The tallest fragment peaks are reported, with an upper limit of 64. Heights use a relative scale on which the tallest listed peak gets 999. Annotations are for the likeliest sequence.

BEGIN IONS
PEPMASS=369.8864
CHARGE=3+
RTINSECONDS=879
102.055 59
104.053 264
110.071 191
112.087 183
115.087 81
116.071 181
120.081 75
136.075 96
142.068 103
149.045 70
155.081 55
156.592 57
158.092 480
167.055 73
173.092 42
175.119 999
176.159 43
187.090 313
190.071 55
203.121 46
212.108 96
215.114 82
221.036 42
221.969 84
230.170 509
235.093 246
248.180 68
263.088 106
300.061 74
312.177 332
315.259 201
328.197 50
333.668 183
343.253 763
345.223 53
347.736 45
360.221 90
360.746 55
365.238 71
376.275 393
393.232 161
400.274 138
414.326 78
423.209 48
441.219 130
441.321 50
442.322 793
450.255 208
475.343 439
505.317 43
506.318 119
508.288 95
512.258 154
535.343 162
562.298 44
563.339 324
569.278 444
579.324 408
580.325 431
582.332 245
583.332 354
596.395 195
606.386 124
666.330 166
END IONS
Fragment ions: 175.119 is y1+, 312.177 is y2+, 156.592 is y2++, 441.219 is y3+, 512.258 is y4+, 569.278 is y5+, 666.330 is y6+, 333.668 is y6++, 343.253 is b1+, 442.322 is b2+, 596.395 is b4+, 158.092 is y1-NH3+, 423.209 is y3-H2O+, 212.108 is y3-H2O++, 315.259 is a1+, 414.326 is a2+, 155.081 is PG internal, 102.055 is imm(E), 110.071 is imm(H), 112.087 is imm(R-NH3), 230.170 is intact tag
Ranked matches:
1. (tmt)-IVPGAEHR - near certain
Calculated mass: 1106.6399 Da; Precursor error: -2.3 ppm; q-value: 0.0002; Neutral mass: 1106.637 Da; Order not fixed by the main ion series: none

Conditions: The material is from Oceanidesulfovibrio marinus. Recorded for this sample: run type: fraction series; strain: CS1; material: cells. The proteins were cleaved with trypsin. How were the spectra acquired? On Q Exactive Plus, using HCD.